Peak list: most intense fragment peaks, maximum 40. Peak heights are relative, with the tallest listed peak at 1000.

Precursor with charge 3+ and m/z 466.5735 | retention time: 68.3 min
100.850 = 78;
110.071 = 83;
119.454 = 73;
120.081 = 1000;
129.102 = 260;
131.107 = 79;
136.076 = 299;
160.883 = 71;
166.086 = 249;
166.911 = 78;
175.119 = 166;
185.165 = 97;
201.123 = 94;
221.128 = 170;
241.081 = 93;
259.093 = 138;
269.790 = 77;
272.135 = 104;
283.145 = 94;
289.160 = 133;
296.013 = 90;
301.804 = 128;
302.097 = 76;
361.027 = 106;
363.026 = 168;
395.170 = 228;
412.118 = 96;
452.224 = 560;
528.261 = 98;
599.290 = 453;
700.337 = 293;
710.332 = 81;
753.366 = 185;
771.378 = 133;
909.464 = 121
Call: EEIVGVATFYNR 0.99
Modifications: none
Elemental formula: C63H96N16O20
Monoisotopic mass: 1396.6987 Da
Intensity explained: 60%
Precursor neutral mass: 1396.699 Da
Residues the ladder does not order: I3-G5
Assignments:
100.850 = 78 [n/a];
110.071 = 83 [n/a];
119.454 = 73 [n/a];
120.081 = 1000 [imm F];
129.102 = 260 [n/a];
131.107 = 79 [n/a];
136.076 = 299 [imm Y];
160.883 = 71 [n/a];
166.086 = 249 [n/a];
166.911 = 78 [n/a];
175.119 = 166 [y1];
185.165 = 97 [n/a];
201.123 = 94 [n/a];
221.128 = 170 [n/a];
241.081 = 93 [b2-H2O];
259.093 = 138 [b2];
269.790 = 77 [n/a];
272.135 = 104 [y2-NH3];
283.145 = 94 [n/a];
289.160 = 133 [y2];
296.013 = 90 [n/a];
301.804 = 128 [n/a];
302.097 = 76 [n/a];
361.027 = 106 [n/a];
363.026 = 168 [n/a];
395.170 = 228 [n/a];
412.118 = 96 [n/a];
452.224 = 560 [y3];
528.261 = 98 [b5];
599.290 = 453 [y4];
700.337 = 293 [y5];
710.332 = 81 [n/a];
753.366 = 185 [y6-H2O];
771.378 = 133 [y6];
909.464 = 121 [y8-H2O]

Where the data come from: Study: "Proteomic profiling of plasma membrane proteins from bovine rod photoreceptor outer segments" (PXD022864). Species listed for the study: Bos taurus and Mus musculus. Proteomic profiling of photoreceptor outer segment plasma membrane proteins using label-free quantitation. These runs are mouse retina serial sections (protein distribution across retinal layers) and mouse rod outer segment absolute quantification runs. Experimental condition: material: retina serial section; section number: 1. Cleaved with trypsin. Fragmentation by HCD; spectra measured on Q Exactive HF.